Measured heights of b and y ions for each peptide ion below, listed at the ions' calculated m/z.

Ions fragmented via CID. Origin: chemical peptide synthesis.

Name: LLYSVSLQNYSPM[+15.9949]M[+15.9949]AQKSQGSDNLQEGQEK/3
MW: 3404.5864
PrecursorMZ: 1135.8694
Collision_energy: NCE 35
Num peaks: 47
359.672 4 y(6)(2+)
461.235 6 y(4)
473.235 4 y(8)(2+)
477.271 4 b(4)
530.749 4 y(9)(2+)
574.265 4 y(10)(2+)
576.339 8 b(5)
590.278 15 y(5)
663.371 6 b(6)
666.805 4 y(12)(2+)
710.321 4 y(13)(2+)
718.337 15 y(6)
774.368 33 y(14)(2+)
776.455 6 b(7)
831.421 12 y(7)
838.398 15 y(15)(2+)
873.916 21 y(16)(2+)
904.514 17 b(8)
945.464 19 y(8)
947.434 15 y(17)(2+)
1018.557 17 b(9)
1020.952 23 y(18)(2+)
1037.503 29 b(18)(2+)
1060.491 65 y(9)
1101.532 29 b(19)(2+)
1112.994 100 y(20)(2+)
1147.523 8 y(10)
1181.620 21 b(10)
1194.526 38 y(21)(2+)
1204.544 29 y(11)
1251.547 73 y(22)(2+)
1268.652 8 b(11)
1315.577 35 y(23)(2+)
1332.603 10 y(12)
1344.636 12 b(24)(2+)
1365.705 4 b(12)
1372.119 8 y(24)(2+)
1408.665 19 b(25)(2+)
1415.635 69 y(25)(2+)
1419.635 21 y(13)
1465.169 21 y(26)(2+)
1501.697 4 b(27)(2+)
1512.740 4 b(13)
1547.730 2 y(14)
1565.726 2 b(28)(2+)
1659.776 2 b(14)
1858.871 2 b(16)

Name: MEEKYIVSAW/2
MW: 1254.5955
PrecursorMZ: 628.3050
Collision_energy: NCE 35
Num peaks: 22
205.097 55 y(1)
261.090 11 b(2)
276.134 16 y(2)
363.166 33 y(3)
390.133 5 b(3)
447.225 2 b(7)(2+)
462.235 27 y(4)
490.742 3 b(8)(2+)
498.263 2 y(8)(2+)
518.228 8 b(4)
526.260 27 b(9)(2+)
562.785 8 y(9)(2+)
575.319 11 y(5)
681.291 8 b(5)
738.382 8 y(6)
794.375 41 b(6)
866.477 4 y(7)
893.444 89 b(7)
980.476 24 b(8)
995.520 23 y(8)
1051.513 100 b(9)
1124.562 3 y(9)

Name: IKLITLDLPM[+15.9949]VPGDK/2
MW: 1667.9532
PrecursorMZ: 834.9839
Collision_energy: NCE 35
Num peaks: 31
242.186 3 b(2)
262.140 2 y(2)
319.161 2 y(3)
355.270 14 b(3)
399.260 1 b(7)(2+)
416.214 82 y(4)
468.354 14 b(4)
515.282 8 y(5)
569.402 16 b(5)
627.380 1 b(11)(2+)
662.318 5 y(6)
682.486 42 b(6)
704.418 2 b(13)(2+)
714.394 2 y(13)(2+)
759.371 100 y(7)
761.931 11 b(14)(2+)
778.442 20 y(14)(2+)
797.513 51 b(7)
872.455 69 y(8)
910.597 76 b(8)
987.482 75 y(9)
1007.650 3 b(9)
1100.566 44 y(10)
1154.685 7 b(10)
1201.613 94 y(11)
1253.754 98 b(11)
1314.697 37 y(12)
1350.807 2 b(12)
1407.828 2 b(13)
1427.781 44 y(13)
1522.855 10 b(14)

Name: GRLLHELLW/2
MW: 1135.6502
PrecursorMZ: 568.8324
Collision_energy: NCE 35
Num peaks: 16
205.097 17 y(1)
220.653 3 b(4)(2+)
289.182 2 b(5)(2+)
318.181 15 y(2)
353.703 25 b(6)(2+)
410.245 100 b(7)(2+)
431.265 3 y(3)
440.298 6 b(4)
466.787 94 b(8)(2+)
540.322 40 y(8)(2+)
560.308 17 y(4)
577.357 8 b(5)
697.367 4 y(5)
706.399 11 b(6)
819.484 26 b(7)
932.568 34 b(8)

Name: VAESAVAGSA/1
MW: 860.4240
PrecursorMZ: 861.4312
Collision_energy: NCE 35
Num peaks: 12
300.155 4 b(3)
387.187 2 b(4)
404.214 6 y(5)
458.225 17 b(5)
475.251 3 y(6)
557.293 51 b(6)
562.283 5 y(7)
628.330 56 b(7)
685.352 48 b(8)
691.326 6 y(8)
762.363 3 y(9)
772.384 100 b(9)

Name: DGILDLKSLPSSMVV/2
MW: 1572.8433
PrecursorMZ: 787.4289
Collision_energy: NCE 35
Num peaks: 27
286.140 2 b(3)
399.224 3 b(4)
514.251 4 b(5)
522.259 2 y(5)
530.807 4 y(10)(2+)
570.319 2 b(11)(2+)
588.321 6 y(11)(2+)
613.835 2 b(12)(2+)
619.312 78 y(6)
627.335 13 b(6)
644.863 4 y(12)(2+)
679.355 7 b(13)(2+)
701.405 4 y(13)(2+)
728.889 15 b(14)(2+)
729.915 13 y(14)(2+)
732.396 5 y(7)
755.430 15 b(7)
819.428 5 y(8)
842.462 6 b(8)
947.523 8 y(9)
955.546 100 b(9)
1052.599 4 b(10)
1060.607 5 y(10)
1139.631 2 b(11)
1175.634 6 y(11)
1288.718 5 y(12)
1357.703 1 b(13)

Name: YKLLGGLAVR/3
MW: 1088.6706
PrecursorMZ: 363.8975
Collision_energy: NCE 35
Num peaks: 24
173.116 15 y(3)(2+)
175.119 9 y(1)
229.658 11 y(4)(2+)
258.169 8 y(5)(2+)
259.670 2 b(4)(2+)
274.187 38 y(2)
286.679 7 y(6)(2+)
288.181 2 b(5)(2+)
292.166 5 b(2)
316.692 5 b(6)(2+)
343.221 8 y(7)(2+)
345.224 100 y(3)
373.234 17 b(7)(2+)
399.763 9 y(8)(2+)
405.250 1 b(3)
408.753 16 b(8)(2+)
458.309 8 y(4)
463.811 12 y(9)(2+)
515.330 3 y(5)
518.334 8 b(4)
572.352 7 y(6)
575.355 6 b(5)
632.377 19 b(6)
745.461 6 b(7)

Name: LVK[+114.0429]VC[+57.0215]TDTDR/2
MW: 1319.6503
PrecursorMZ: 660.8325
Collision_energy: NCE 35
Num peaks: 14
213.160 1 b(2)
391.194 6 y(3)
455.298 25 b(3)
506.221 4 y(4)
554.366 100 b(4)
604.290 13 y(9)(2+)
607.268 9 y(5)
714.397 3 b(5)
767.299 36 y(6)
815.444 2 b(6)
866.367 47 y(7)
930.471 3 b(7)
1108.505 9 y(8)
1146.546 2 b(9)

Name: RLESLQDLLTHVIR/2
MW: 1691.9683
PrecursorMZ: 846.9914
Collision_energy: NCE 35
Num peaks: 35
270.192 14 b(2)
288.203 6 y(2)
387.271 6 y(3)
399.235 42 b(3)
426.277 6 y(7)(2+)
478.264 6 b(8)(2+)
486.267 14 b(4)
524.330 28 y(4)
534.806 6 b(9)(2+)
547.819 8 y(9)(2+)
585.330 11 b(10)(2+)
599.351 14 b(5)
604.362 6 y(10)(2+)
625.378 25 y(5)
653.859 58 b(11)(2+)
703.394 58 b(12)(2+)
712.399 39 y(12)(2+)
727.410 33 b(6)
738.462 25 y(6)
759.936 39 b(13)(2+)
768.941 14 y(13)(2+)
842.437 61 b(7)
851.546 100 y(7)
955.521 22 b(8)
966.573 28 y(8)
1068.605 36 b(9)
1094.632 19 y(9)
1169.652 33 b(10)
1207.716 11 y(10)
1294.748 78 y(11)
1306.711 17 b(11)
1405.780 25 b(12)
1423.790 17 y(12)
1518.864 61 b(13)
1536.874 31 y(13)